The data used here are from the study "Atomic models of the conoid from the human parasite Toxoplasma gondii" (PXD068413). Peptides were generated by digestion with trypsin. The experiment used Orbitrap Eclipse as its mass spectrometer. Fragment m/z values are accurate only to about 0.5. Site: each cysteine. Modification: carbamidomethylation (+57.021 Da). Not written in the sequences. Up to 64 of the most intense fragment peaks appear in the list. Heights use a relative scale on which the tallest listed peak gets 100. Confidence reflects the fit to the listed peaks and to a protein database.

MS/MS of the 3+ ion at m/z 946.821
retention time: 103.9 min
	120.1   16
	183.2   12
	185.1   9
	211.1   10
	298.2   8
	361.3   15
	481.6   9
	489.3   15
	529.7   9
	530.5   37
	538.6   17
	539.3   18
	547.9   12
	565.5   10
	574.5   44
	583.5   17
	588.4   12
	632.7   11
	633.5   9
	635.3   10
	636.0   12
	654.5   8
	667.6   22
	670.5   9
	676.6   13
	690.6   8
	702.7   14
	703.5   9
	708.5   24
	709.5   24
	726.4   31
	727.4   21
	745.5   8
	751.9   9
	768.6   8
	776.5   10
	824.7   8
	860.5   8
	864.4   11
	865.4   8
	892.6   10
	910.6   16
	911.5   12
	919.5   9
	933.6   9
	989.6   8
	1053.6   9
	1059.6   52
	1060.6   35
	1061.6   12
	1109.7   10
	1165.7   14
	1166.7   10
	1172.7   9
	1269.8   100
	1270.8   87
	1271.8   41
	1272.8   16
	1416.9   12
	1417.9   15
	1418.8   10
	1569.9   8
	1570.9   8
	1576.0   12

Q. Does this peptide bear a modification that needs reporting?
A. Nope.

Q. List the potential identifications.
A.
  DATHSTLPSPSAVSAFPLPNFLVGAGER - 99%

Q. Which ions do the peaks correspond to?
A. 120.1 is immonium F, 361.3 is y3, 489.3 is y5, 530.5 is y10²⁺, 547.9 is b11²⁺, 574.5 is b12-H2O²⁺, 583.5 is b12²⁺, 588.4 is y6, 667.6 is b14-H2O²⁺, 676.6 is b14²⁺, 726.4 is b7, 776.5 is b16-H2O²⁺, 892.6 is b9-H2O, 910.6 is b9, 989.6 is b10-H2O, 1059.6 is y10, 1060.6 is y10 iso1, 1165.7 is b12, 1166.7 is b12 iso1, 1172.7 is y11, 1269.8 is y12, 1270.8 is y12 iso1, 1416.9 is y13, 1569.9 is b16, 1570.9 is b16 iso1

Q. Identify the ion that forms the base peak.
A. m/z: 1269.8 | Ion: y12 | Description: the last 12 residues (PLPNFLVGAGER), charge 1+

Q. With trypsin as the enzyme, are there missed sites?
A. It has none.

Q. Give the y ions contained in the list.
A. y3, y5, y6, y10, y11, y12 and y13.

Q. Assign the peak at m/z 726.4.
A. You are looking at b7 at m/z 726.4, which corresponds to the first 7 residues (DATHSTL), charge 1+.